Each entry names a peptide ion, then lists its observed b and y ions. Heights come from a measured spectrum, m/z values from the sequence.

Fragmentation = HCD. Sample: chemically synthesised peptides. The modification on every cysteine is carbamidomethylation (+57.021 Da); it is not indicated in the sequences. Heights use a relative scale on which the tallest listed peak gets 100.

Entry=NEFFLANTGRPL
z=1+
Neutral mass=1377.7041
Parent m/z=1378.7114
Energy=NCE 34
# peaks
229.155 (24.65%) [y(2)]
244.093 (53.61%) [b(2)]
391.161 (100.00%) [b(3)]
442.277 (17.36%) [y(4)]
538.230 (46.04%) [b(4)]
543.325 (11.88%) [y(5)]
1150.564 (13.43%) [b(10)]

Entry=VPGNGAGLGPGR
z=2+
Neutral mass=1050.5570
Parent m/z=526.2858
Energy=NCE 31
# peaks
175.119 (1.15%) [y(1)]
197.128 (4.20%) [b(2)]
232.140 (0.26%) [y(2)]
254.150 (1.26%) [b(3)]
329.193 (2.64%) [y(3)]
368.193 (2.36%) [b(4)]
386.215 (12.40%) [y(4)]
399.714 (0.42%) [y(9)++]
425.214 (0.62%) [b(5)]
428.225 (0.26%) [y(10)++]
476.752 (100.00%) [y(11)++]
496.251 (0.61%) [b(6)]
499.299 (3.20%) [y(5)]
556.320 (15.45%) [y(6)]
627.357 (5.80%) [y(7)]
666.357 (0.50%) [b(8)]
684.379 (11.93%) [y(8)]
723.378 (0.47%) [b(9)]
798.422 (10.16%) [y(9)]
855.443 (30.59%) [y(10)]
952.496 (8.81%) [y(11)]

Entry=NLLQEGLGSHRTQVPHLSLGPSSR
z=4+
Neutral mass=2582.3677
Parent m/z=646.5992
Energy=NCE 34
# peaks
175.119 (16.46%) [y(1)]
223.622 (1.68%) [y(4)++]
228.134 (100.00%) [b(2)]
252.132 (1.64%) [y(5)++]
341.218 (49.68%) [b(3)]
349.183 (1.32%) [y(3)]
446.236 (16.70%) [y(4)]
469.277 (2.92%) [b(4)]
477.262 (14.11%) [y(9)++]
503.257 (46.29%) [y(5)]
525.272 (5.91%) [b(10)++]
525.788 (59.96%) [y(10)++]
575.322 (8.19%) [y(11)++]
586.983 (2.76%) [y(16)+++]
598.320 (5.47%) [b(5)]
605.991 (12.49%) [y(17)+++]
616.341 (28.69%) [y(6)]
643.685 (5.10%) [y(18)+++]
653.847 (13.90%) [b(12)++]
656.685 (3.14%) [b(18)+++]
662.692 (37.60%) [y(19)+++]
689.875 (2.51%) [y(13)++]
703.373 (93.12%) [y(7)]
705.707 (56.74%) [y(20)+++]
748.393 (60.30%) [y(21)+++]
767.926 (6.64%) [y(14)++]
768.425 (7.57%) [b(7)]
774.749 (12.57%) [b(22)+++]
786.088 (63.33%) [y(22)+++]
816.457 (53.66%) [y(8)]
836.456 (10.60%) [y(15)++]
879.972 (5.51%) [y(16)++]
908.482 (27.54%) [y(17)++]
953.516 (13.96%) [y(9)]
965.024 (5.52%) [y(18)++]
993.535 (24.73%) [y(19)++]
1049.537 (5.68%) [b(10)]
1050.569 (36.11%) [y(10)]
1058.056 (24.54%) [y(20)++]
1149.637 (3.30%) [y(11)]
1306.686 (6.88%) [b(12)]

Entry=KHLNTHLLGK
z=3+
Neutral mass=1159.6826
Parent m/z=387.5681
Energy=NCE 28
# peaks
147.113 (25.78%) [y(1)]
204.134 (48.27%) [y(2)]
284.184 (11.38%) [y(5)++]
317.218 (36.72%) [y(3)]
366.201 (21.67%) [b(6)++]
391.730 (5.37%) [y(7)++]
422.743 (20.91%) [b(7)++]
430.302 (32.13%) [y(4)]
448.272 (20.77%) [y(8)++]
507.796 (14.16%) [b(9)++]
516.801 (100.00%) [y(9)++]
567.361 (11.42%) [y(5)]
668.409 (11.59%) [y(6)]
731.395 (6.03%) [b(6)]
782.452 (20.49%) [y(7)]
895.536 (12.61%) [y(8)]

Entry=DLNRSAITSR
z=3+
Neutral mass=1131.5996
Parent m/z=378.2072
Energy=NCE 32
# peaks
175.119 (85.64%) [y(1)]
229.118 (6.83%) [b(2)]
262.151 (33.50%) [y(2)]
317.680 (5.73%) [y(6)++]
363.199 (88.33%) [y(3)]
395.730 (5.05%) [y(7)++]
436.235 (3.14%) [b(8)++]
452.752 (100.00%) [y(8)++]
476.283 (32.81%) [y(4)]
499.262 (8.94%) [b(4)]
509.294 (8.76%) [y(9)++]
547.320 (9.97%) [y(5)]
586.294 (11.72%) [b(5)]
634.352 (21.44%) [y(6)]
657.331 (27.83%) [b(6)]
770.416 (2.55%) [b(7)]

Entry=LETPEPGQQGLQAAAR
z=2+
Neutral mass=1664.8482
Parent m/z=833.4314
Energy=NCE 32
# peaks
175.119 (7.39%) [y(1)]
243.134 (28.76%) [b(2)]
246.156 (5.73%) [y(2)]
317.193 (7.06%) [y(3)]
344.182 (12.88%) [b(3)]
388.230 (8.85%) [y(4)]
441.234 (1.16%) [b(4)]
500.270 (1.19%) [y(10)++]
516.289 (8.39%) [y(5)]
548.797 (100.00%) [y(11)++]
570.277 (4.37%) [b(5)]
613.318 (0.93%) [y(12)++]
629.373 (2.42%) [y(6)]
661.844 (29.44%) [y(13)++]
686.394 (20.94%) [y(7)]
712.368 (15.37%) [y(14)++]
814.453 (14.77%) [y(8)]
852.410 (1.20%) [b(8)]
942.512 (4.09%) [y(9)]
999.533 (8.15%) [y(10)]
1096.586 (79.35%) [y(11)]
1225.628 (4.60%) [y(12)]
1322.681 (20.73%) [y(13)]
1423.729 (2.49%) [y(14)]

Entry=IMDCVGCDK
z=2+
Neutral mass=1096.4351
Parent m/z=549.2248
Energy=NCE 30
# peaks
147.113 (35.74%) [y(1)]
240.100 (5.91%) [y(4)++]
245.132 (18.96%) [b(2)]
262.140 (7.74%) [y(2)]
360.159 (4.52%) [b(3)]
422.170 (5.40%) [y(3)]
479.192 (48.85%) [y(4)]
578.260 (21.37%) [y(5)]
738.291 (35.47%) [y(6)]
853.318 (100.00%) [y(7)]
984.358 (47.92%) [y(8)]

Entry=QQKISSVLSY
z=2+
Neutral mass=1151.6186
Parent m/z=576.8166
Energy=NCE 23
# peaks
182.081 (49.51%) [y(1)]
257.124 (3.76%) [b(2)]
269.113 (100.00%) [y(2)]
382.197 (16.67%) [y(3)]
386.222 (5.41%) [b(7)++]
442.764 (19.67%) [b(8)++]
486.280 (36.01%) [b(9)++]
498.303 (4.98%) [b(4)]
655.330 (3.17%) [y(6)]
672.367 (3.50%) [b(6)]
771.436 (16.71%) [b(7)]
884.520 (38.43%) [b(8)]
896.509 (7.35%) [y(8)]
971.552 (12.44%) [b(9)]

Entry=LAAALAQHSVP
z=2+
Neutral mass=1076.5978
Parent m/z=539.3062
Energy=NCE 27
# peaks
116.071 (100.00%) [y(1)]
185.128 (36.01%) [b(2)]
215.139 (2.43%) [y(2)]
256.166 (21.57%) [b(3)]
327.203 (16.98%) [b(4)]
376.208 (1.35%) [y(7)++]
388.724 (5.23%) [b(8)++]
432.240 (18.37%) [b(9)++]
439.230 (3.67%) [y(4)]
440.287 (7.04%) [b(5)]
447.246 (0.42%) [y(9)++]
481.775 (0.88%) [b(10)++]
511.324 (2.56%) [b(6)]
567.289 (2.34%) [y(5)]
638.326 (5.85%) [y(6)]
639.382 (1.83%) [b(7)]
751.410 (7.81%) [y(7)]
776.441 (4.35%) [b(8)]
822.447 (6.39%) [y(8)]
863.473 (16.13%) [b(9)]
893.484 (11.44%) [y(9)]
962.542 (40.26%) [b(10)]
964.521 (4.46%) [y(10)]

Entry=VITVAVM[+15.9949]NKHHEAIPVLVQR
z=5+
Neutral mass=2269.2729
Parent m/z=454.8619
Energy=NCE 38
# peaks
175.119 (49.15%) [y(1)]
201.627 (3.44%) [y(3)++]
213.160 (29.83%) [b(2)]
303.178 (49.49%) [y(2)]
314.207 (8.20%) [b(3)]
356.229 (4.50%) [y(6)++]
402.246 (100.00%) [y(3)]
413.276 (1.81%) [b(4)]
484.313 (2.28%) [b(5)]
515.330 (79.88%) [y(4)]
614.398 (7.28%) [y(5)]
688.361 (2.69%) [b(12)++]
711.451 (15.77%) [y(6)]
723.880 (7.13%) [b(13)++]
780.422 (4.55%) [b(14)++]

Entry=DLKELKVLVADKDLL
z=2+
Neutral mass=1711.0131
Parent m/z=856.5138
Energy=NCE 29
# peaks
132.102 (2.96%) [y(1)]
229.118 (9.95%) [b(2)]
245.186 (5.47%) [y(2)]
357.213 (11.87%) [b(3)]
470.297 (6.46%) [b(8)++]
486.256 (31.45%) [b(4)]
488.308 (15.84%) [y(4)]
555.350 (1.45%) [b(10)++]
599.340 (28.27%) [b(5)]
603.335 (11.94%) [y(5)]
612.864 (5.32%) [b(11)++]
674.372 (21.47%) [y(6)]
676.911 (36.57%) [b(12)++]
727.435 (10.12%) [b(6)]
734.424 (100.00%) [b(13)++]
742.458 (16.75%) [y(13)++]
773.440 (14.20%) [y(7)]
790.967 (82.52%) [b(14)++]
799.000 (15.98%) [y(14)++]
826.503 (21.75%) [b(7)]
886.524 (12.00%) [y(8)]
939.587 (18.04%) [b(8)]
985.593 (9.45%) [y(9)]
1038.656 (24.78%) [b(9)]
1109.693 (11.91%) [b(10)]
1113.688 (12.73%) [y(10)]
1224.720 (14.09%) [b(11)]
1226.772 (7.72%) [y(11)]
1352.815 (2.32%) [b(12)]
1355.814 (5.16%) [y(12)]

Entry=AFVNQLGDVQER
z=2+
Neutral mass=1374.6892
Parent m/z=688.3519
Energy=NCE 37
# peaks
175.119 (22.49%) [y(1)]
219.113 (66.06%) [b(2)]
304.162 (6.65%) [y(2)]
318.181 (9.96%) [b(3)]
352.172 (0.85%) [y(6)++]
432.220 (16.71%) [y(3)]
432.224 (16.71%) [b(4)]
531.289 (61.62%) [y(4)]
560.283 (3.94%) [b(5)]
646.315 (11.44%) [y(5)]
673.367 (0.82%) [b(6)]
703.337 (100.00%) [y(6)]
816.421 (63.09%) [y(7)]
944.480 (21.39%) [y(8)]
944.484 (21.39%) [b(9)]
1058.522 (49.39%) [y(9)]
1157.591 (13.39%) [y(10)]

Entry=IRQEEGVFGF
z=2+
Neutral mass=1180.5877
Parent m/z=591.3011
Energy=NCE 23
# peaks
166.086 (44.46%) [y(1)]
223.108 (99.27%) [y(2)]
270.192 (2.87%) [b(2)]
357.182 (1.68%) [b(6)++]
370.176 (83.06%) [y(3)]
398.251 (1.18%) [b(3)]
406.717 (12.49%) [b(7)++]
469.245 (1.73%) [y(4)]
480.251 (16.21%) [b(8)++]
508.762 (21.64%) [b(9)++]
526.266 (2.80%) [y(5)]
527.294 (4.83%) [b(4)]
655.309 (1.55%) [y(6)]
656.336 (8.67%) [b(5)]
713.358 (8.26%) [b(6)]
812.426 (100.00%) [b(7)]
912.410 (1.15%) [y(8)]
959.495 (57.18%) [b(8)]
1016.516 (21.24%) [b(9)]
1068.511 (0.55%) [y(9)]

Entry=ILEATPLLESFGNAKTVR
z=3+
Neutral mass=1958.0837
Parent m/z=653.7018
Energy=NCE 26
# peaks
175.119 (2.15%) [y(1)]
227.175 (28.69%) [b(2)]
356.218 (7.20%) [b(3)]
375.235 (2.02%) [y(3)]
427.255 (3.60%) [b(4)]
446.754 (0.46%) [y(8)++]
490.270 (1.56%) [y(9)++]
503.330 (0.65%) [y(4)]
528.303 (3.82%) [b(5)]
554.791 (2.47%) [y(10)++]
574.367 (0.42%) [y(5)]
611.333 (6.12%) [y(11)++]
625.356 (0.59%) [b(6)]
667.875 (1.64%) [y(12)++]
688.410 (0.53%) [y(6)]
716.401 (79.25%) [y(13)++]
745.432 (4.53%) [y(7)]
766.925 (26.42%) [y(14)++]
802.444 (34.01%) [y(15)++]
866.965 (100.00%) [y(16)++]
892.500 (3.07%) [y(8)]
923.507 (21.25%) [y(17)++]
979.532 (5.65%) [y(9)]
1108.575 (5.60%) [y(10)]
1221.659 (2.75%) [y(11)]
1431.795 (1.91%) [y(13)]